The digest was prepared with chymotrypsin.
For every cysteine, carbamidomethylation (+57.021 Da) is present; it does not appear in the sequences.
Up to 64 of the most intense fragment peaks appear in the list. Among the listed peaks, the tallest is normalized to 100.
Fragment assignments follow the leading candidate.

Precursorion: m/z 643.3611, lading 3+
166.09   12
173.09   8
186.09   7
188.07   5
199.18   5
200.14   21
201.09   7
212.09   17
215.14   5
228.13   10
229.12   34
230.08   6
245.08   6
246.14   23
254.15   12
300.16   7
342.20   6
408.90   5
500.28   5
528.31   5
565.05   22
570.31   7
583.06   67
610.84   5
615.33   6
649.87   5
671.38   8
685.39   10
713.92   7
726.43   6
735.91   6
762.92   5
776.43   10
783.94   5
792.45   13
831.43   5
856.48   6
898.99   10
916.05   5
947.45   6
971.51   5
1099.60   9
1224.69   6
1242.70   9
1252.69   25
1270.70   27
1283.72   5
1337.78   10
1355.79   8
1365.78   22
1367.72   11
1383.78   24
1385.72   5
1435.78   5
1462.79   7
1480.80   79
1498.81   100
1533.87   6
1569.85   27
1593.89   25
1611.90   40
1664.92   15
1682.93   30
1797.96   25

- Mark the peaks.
  y2 (246.14), b2 (201.09), b5 (528.31), b11 (1270.70), b12 (1383.78), b13 (1498.81), b14 (1611.90), b15 (1682.93), b16^2+ (898.99), y2-18 (228.13), y2-17 (229.12), y3-17 (300.16), b10-18^2+ (570.31), b11-18 (1252.69), b12-18 (1365.78), b13-18 (1480.80), b14-18 (1593.89), b15-18 (1664.92), a2 (173.09), a11 (1242.70), a12 (1355.79), internal-AN (186.09), internal-AK (200.14), internal-DE (245.08), internal-LLD (342.20)

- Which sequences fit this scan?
  1. EAAKKKEKDELLDIANL, probability 0.99

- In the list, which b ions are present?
  b2, b5, b11, b12, b13, b14, b15 and b16.

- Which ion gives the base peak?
  That's b13 at m/z 1498.81, in other words the first 13 residues (EAAKKKEKDELLD), charge 1+.

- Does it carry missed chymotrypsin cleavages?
  It contains 2, located after L11 and L12.

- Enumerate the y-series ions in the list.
  y2.